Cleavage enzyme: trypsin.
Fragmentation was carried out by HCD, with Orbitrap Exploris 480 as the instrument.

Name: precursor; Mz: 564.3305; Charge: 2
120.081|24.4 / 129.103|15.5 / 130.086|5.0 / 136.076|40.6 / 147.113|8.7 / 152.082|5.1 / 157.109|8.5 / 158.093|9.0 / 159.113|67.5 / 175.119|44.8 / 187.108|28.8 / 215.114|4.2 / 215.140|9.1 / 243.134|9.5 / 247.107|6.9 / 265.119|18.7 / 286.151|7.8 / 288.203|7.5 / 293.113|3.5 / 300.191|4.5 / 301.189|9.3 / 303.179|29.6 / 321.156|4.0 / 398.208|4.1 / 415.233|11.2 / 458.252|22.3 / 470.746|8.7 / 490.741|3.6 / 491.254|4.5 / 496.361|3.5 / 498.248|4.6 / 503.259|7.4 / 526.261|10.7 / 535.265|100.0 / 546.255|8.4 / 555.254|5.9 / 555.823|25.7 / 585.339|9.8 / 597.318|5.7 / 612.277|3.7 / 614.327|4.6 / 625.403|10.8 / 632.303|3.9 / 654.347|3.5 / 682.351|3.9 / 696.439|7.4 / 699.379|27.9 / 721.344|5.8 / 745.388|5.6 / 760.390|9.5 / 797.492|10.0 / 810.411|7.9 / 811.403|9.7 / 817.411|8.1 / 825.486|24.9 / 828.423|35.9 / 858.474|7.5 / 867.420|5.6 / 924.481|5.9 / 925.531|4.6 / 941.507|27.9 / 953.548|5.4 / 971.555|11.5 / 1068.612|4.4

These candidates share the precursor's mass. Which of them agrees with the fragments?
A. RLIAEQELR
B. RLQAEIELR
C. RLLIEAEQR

C, namely RLLIEAEQR.

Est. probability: 99%
Explained peaks:
157.11 → y(1)-H2O+
158.09 → y(1)-NH3+
175.12 → y(1)+
286.15 → y(2)-NH3+
303.18 → y(2)+
496.36 → b(4)+
503.26 → y(4)+
555.82 → p-NH3++
625.40 → b(5)+
632.30 → y(5)+
696.44 → b(6)+
745.39 → y(6)+
797.49 → a(7)+
825.49 → b(7)+
858.47 → y(7)+
953.55 → b(8)+
971.56 → y(8)+
Probable co-eluting peptide: SVIENGINGPK (2+), giving y(1)+ 147.11, b(2)+ 187.11, b(3)+ 300.19, y(3)+ 301.19, y(4)+ 415.23, y(6)+ 585.34, y(7)+ 699.38, y(8)+ 828.42, y(9)+ 941.51